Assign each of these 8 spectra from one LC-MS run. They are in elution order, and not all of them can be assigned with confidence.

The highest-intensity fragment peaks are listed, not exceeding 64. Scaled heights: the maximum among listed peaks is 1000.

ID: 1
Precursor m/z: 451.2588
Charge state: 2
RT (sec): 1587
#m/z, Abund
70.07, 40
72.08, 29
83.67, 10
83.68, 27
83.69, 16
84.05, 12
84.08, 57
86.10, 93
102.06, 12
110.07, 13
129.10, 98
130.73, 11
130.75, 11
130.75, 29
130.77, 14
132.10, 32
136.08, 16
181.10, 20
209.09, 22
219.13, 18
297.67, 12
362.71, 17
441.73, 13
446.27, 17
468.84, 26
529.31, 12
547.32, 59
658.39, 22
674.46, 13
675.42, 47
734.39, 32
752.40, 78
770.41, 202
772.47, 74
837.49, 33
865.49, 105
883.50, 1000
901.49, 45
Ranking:
- EPKTRASL [0.99]
Monoisotopic mass: 900.5029 Da | Intensity explained: 31% | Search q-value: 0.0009 | Protein match: Signal transducer and activator of transcription 6 (STAT6, P42226) | Residues whose order the peaks leave open: R5-A6
Fragment matches: 132.10 -> y(1) | 219.13 -> y(2) | 446.27 -> y(4) | 547.32 -> y(5) | 675.42 -> y(6) | 772.47 -> y(7) | 770.41 -> b(7) | 529.31 -> y(5)-H2O | 658.39 -> y(6)-NH3 | 209.09 -> b(2)-H2O | 297.67 -> b(5)-H2O²⁺ | 102.06 -> a(1) | 70.07 -> P immonium | 84.05 -> E-H2O immonium | 84.08 -> K-NH3 immonium | 86.10 -> L/I immonium

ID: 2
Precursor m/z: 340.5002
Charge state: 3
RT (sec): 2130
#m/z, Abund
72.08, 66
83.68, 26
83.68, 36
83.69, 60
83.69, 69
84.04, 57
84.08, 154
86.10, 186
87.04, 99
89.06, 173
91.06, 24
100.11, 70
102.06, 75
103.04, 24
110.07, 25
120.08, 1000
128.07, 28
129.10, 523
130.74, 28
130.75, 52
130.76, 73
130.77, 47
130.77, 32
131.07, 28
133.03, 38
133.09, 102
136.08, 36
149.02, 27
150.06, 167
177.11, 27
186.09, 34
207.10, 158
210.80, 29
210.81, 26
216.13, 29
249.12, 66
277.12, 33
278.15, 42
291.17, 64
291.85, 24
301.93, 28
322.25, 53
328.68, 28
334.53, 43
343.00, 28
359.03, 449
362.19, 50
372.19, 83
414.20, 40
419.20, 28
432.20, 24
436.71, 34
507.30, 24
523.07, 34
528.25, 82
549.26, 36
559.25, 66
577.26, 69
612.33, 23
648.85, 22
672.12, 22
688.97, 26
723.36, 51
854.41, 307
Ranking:
- FESKSYKM [0.99]
Monoisotopic mass: 1018.4794 Da | Intensity explained: 40% | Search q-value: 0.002 | Protein match: Fibrinogen alpha chain (FGA, P02671) | Residues whose order the peaks leave open: S5-Y6
Fragment matches: 150.06 -> y(1) | 278.15 -> y(2) | 528.25 -> y(4) | 328.68 -> y(5)²⁺ | 372.19 -> y(6)²⁺ | 436.71 -> y(7)²⁺ | 277.12 -> b(2) | 854.41 -> y(7)-H2O | 249.12 -> a(2) | 507.30 -> KSYK internal | 84.04 -> E-H2O immonium | 84.08 -> K-NH3 immonium | 102.06 -> E immonium | 120.08 -> F immonium | 136.08 -> Y immonium

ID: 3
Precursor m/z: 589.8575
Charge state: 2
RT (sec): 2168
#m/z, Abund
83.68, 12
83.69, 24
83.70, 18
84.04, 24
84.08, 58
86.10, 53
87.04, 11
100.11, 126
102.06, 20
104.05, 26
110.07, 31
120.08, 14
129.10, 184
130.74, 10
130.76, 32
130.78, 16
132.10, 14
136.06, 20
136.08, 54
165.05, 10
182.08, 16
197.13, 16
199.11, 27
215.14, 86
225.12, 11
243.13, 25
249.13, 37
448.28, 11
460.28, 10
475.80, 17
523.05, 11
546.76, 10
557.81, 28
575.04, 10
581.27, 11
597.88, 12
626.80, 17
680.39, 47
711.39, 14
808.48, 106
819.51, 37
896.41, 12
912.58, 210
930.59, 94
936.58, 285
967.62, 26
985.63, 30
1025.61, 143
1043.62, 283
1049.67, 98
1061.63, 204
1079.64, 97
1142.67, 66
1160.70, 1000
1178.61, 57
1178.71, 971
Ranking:
- EIKKRFKMV [0.99]
Monoisotopic mass: 1177.7005 Da | Intensity explained: 54% | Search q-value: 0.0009 | Protein match: WD repeat-containing protein 48 (WDR48, Q8TAF3) | Residues whose order the peaks leave open: R5-K7
Fragment matches: 249.13 -> y(2) | 680.39 -> y(5) | 808.48 -> y(6) | 936.58 -> y(7) | 1049.67 -> y(8) | 243.13 -> b(2) | 930.59 -> b(7) | 1061.63 -> b(8) | 460.28 -> y(7)-NH3²⁺ | 225.12 -> b(2)-H2O | 912.58 -> b(7)-H2O | 1043.62 -> b(8)-H2O | 102.06 -> a(1) | 215.14 -> a(2) | 1178.71 -> prec | 84.04 -> E-H2O immonium | 84.08 -> K-NH3 immonium | 86.10 -> L/I immonium | 104.05 -> M immonium | 120.08 -> F immonium

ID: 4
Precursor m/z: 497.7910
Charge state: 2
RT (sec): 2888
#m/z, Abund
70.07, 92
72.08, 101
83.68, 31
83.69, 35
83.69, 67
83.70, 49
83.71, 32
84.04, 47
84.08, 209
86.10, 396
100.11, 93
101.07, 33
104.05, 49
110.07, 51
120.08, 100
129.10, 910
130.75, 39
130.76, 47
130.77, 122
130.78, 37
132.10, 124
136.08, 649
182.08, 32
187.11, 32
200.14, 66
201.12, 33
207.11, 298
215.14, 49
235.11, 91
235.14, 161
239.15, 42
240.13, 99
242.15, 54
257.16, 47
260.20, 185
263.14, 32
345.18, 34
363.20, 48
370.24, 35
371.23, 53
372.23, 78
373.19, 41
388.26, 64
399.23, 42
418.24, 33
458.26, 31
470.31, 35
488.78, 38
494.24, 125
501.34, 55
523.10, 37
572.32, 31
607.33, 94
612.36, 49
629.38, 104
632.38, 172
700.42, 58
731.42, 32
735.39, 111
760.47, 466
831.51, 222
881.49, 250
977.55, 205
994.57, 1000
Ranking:
- YAKMIQKL [0.99]
Monoisotopic mass: 993.5681 Da | Intensity explained: 60% | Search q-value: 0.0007 | Protein match: Vitamin D3 receptor (VDR, P11473) | Residues whose order the peaks leave open: none
Fragment matches: 132.10 -> y(1) | 260.20 -> y(2) | 388.26 -> y(3) | 501.34 -> y(4) | 632.38 -> y(5) | 760.47 -> y(6) | 831.51 -> y(7) | 235.11 -> b(2) | 363.20 -> b(3) | 494.24 -> b(4) | 607.33 -> b(5) | 735.39 -> b(6) | 370.24 -> y(3)-H2O | 371.23 -> y(3)-NH3 | 372.23 -> y(6)-NH3²⁺ | 207.11 -> a(2) | 488.78 -> prec-H2O²⁺ | 994.57 -> prec | 200.14 -> AK internal | 242.15 -> IQ internal | 257.16 -> QK internal | 373.19 -> MIQ internal | 84.04 -> Q-NH3 immonium | 84.08 -> K-NH3 immonium | 86.10 -> L/I immonium | 101.07 -> Q immonium | 104.05 -> M immonium | 136.08 -> Y immonium

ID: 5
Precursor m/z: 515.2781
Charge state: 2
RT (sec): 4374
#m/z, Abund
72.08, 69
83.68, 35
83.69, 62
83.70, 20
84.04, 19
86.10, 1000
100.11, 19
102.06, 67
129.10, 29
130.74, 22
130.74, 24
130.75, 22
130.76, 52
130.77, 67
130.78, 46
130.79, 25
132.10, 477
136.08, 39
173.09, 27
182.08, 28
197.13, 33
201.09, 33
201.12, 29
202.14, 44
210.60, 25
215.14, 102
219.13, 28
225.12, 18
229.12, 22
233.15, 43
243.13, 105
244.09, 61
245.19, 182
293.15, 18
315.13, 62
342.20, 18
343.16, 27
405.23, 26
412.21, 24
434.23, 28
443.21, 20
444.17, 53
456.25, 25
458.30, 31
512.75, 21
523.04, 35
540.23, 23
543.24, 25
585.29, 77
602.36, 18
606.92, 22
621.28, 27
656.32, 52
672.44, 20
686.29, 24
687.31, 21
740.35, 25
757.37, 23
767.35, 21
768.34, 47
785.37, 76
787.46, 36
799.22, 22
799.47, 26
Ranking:
- LEVNEAELL [0.99]
Monoisotopic mass: 1028.5390 Da | Intensity explained: 71% | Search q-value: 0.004 | Protein match: Caveolae-associated protein 1 (CAVIN1, Q6NZI2) | Residues whose order the peaks leave open: L1-E2
Fragment matches: 132.10 -> y(1) | 245.19 -> y(2) | 243.13 -> b(2) | 342.20 -> b(3) | 456.25 -> b(4) | 585.29 -> b(5) | 656.32 -> b(6) | 785.37 -> b(7) | 225.12 -> b(2)-H2O | 767.35 -> b(7)-H2O | 768.34 -> b(7)-NH3 | 215.14 -> a(2) | 757.37 -> a(7) | 173.09 -> EA-CO internal | 201.09 -> EA internal | 201.12 -> EV-CO internal | 229.12 -> EV internal | 244.09 -> NE internal | 315.13 -> NEA internal | 343.16 -> EVN internal | 443.21 -> EAEL internal | 444.17 -> NEAE internal | 72.08 -> V immonium | 84.04 -> E-H2O immonium | 86.10 -> L/I immonium | 102.06 -> E immonium

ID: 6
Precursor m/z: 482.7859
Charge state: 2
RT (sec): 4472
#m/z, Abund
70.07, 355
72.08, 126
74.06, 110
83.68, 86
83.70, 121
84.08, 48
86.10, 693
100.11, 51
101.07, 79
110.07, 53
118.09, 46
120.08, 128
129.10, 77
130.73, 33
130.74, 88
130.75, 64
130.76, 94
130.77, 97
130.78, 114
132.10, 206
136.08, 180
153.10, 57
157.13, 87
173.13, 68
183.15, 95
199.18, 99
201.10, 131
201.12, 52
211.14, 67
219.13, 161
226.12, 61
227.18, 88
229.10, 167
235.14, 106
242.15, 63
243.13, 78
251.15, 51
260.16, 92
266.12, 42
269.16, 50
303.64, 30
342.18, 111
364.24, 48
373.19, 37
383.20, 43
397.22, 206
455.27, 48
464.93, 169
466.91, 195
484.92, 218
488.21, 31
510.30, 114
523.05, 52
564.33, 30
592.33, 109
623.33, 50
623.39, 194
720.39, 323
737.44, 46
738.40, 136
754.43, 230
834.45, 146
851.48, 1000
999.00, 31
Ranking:
- IPMIIHQL [0.99]
Monoisotopic mass: 963.5576 Da | Intensity explained: 61% | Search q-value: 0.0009 | Protein match: Importin subunit alpha-4 (KPNA3, O00505) | Residues whose order the peaks leave open: none
Fragment matches: 132.10 -> y(1) | 260.16 -> y(2) | 397.22 -> y(3) | 510.30 -> y(4) | 623.39 -> y(5) | 754.43 -> y(6) | 851.48 -> y(7) | 211.14 -> b(2) | 342.18 -> b(3) | 455.27 -> b(4) | 242.15 -> y(2)-H2O | 243.13 -> y(2)-NH3 | 834.45 -> y(7)-NH3 | 183.15 -> a(2) | 199.18 -> II-CO internal | 201.10 -> PM-CO internal | 227.18 -> II internal | 229.10 -> PM internal | 251.15 -> IH internal | 266.12 -> HQ internal | 364.24 -> IIH internal | 592.33 -> PMIIH internal | 720.39 -> PMIIHQ internal | 70.07 -> P immonium | 86.10 -> L/I immonium | 101.07 -> Q immonium | 110.07 -> H immonium

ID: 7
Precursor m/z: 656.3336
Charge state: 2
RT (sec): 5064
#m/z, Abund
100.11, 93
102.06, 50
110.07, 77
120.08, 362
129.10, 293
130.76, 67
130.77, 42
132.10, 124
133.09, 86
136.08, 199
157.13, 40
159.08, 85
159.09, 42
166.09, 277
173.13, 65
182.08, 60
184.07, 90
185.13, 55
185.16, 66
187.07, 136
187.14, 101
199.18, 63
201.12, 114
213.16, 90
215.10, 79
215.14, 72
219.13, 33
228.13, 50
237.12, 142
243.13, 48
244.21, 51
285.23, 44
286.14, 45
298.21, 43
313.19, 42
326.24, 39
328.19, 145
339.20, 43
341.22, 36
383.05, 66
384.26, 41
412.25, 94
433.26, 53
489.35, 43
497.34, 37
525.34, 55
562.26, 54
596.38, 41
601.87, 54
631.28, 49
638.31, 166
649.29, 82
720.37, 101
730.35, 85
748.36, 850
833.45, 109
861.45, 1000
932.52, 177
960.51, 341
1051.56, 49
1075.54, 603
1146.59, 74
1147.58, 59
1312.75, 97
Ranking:
- REFESVLVDAF [0.99]
Monoisotopic mass: 1310.6507 Da | Intensity explained: 63% | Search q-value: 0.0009 | Protein match: Regulation of nuclear pre-mRNA domain-containing protein 1B (RPRD1B, Q9NQG5) | Residues whose order the peaks leave open: R1-E4
Fragment matches: 166.09 -> y(1) | 237.12 -> y(2) | 562.26 -> b(4) | 649.29 -> b(5) | 748.36 -> b(6) | 861.45 -> b(7) | 960.51 -> b(8) | 1075.54 -> b(9) | 1146.59 -> b(10) | 631.28 -> b(5)-H2O | 730.35 -> b(6)-H2O | 720.37 -> a(6) | 833.45 -> a(7) | 932.52 -> a(8) | 159.08 -> DA-CO internal | 185.16 -> VL-CO internal | 187.07 -> DA internal | 213.16 -> VL internal | 215.10 -> VD internal | 286.14 -> VDA internal | 328.19 -> LVD internal | 102.06 -> E immonium | 120.08 -> F immonium

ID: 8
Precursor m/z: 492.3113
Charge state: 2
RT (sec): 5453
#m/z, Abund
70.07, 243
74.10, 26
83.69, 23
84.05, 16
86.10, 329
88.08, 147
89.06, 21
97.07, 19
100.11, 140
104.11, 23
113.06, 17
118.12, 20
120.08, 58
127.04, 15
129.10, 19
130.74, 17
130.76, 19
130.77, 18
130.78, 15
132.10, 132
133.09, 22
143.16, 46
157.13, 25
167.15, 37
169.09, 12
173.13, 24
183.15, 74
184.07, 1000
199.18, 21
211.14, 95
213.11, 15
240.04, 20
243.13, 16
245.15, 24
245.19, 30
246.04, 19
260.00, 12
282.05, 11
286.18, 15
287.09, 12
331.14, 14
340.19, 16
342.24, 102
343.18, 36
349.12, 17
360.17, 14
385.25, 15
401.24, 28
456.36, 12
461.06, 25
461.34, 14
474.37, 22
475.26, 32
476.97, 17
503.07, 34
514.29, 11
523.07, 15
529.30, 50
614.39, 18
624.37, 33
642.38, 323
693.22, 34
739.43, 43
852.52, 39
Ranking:
- LEKGTLPLL [0.55]
- KEASLLPLL [0.20]
- TVLSQLPLL [0.10]
Fragment matches (top candidate): 132.10 -> y(1) | 245.19 -> y(2) | 342.24 -> y(3) | 243.13 -> b(2) | 529.30 -> b(5) | 642.38 -> b(6) | 739.43 -> b(7) | 852.52 -> b(8) | 624.37 -> b(6)-H2O | 614.39 -> a(6) | 70.07 -> P immonium | 84.05 -> E-H2O immonium | 86.10 -> L/I immonium

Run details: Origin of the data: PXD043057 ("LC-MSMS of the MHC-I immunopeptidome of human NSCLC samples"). Sample: Homo sapiens. The sample: material: lung tumor tissue; clinical group: non-small cell lung carcinoma; extract: MHC class I immunoprecipitation (W6/32), eluted peptides. Which protease was used? None; the peptides were measured undigested. Mass spectrometer used: orbitrap.